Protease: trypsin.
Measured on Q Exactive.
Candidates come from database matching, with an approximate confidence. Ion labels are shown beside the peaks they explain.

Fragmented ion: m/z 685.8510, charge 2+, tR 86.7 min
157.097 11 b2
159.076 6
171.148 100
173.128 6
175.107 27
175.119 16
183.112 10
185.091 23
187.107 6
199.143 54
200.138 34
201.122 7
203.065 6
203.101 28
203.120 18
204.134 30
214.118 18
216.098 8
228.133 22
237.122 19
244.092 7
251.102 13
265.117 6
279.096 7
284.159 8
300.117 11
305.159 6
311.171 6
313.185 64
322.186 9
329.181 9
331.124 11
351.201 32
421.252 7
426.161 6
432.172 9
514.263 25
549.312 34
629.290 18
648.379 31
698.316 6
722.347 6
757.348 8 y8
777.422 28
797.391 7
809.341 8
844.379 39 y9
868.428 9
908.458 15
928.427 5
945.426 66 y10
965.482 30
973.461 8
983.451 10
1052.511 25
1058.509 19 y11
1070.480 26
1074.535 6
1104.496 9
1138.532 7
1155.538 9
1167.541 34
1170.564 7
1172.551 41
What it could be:
  VGRLTSGGYSVAFG (prob. 35%)
Precursor neutral mass: 1369.687 Da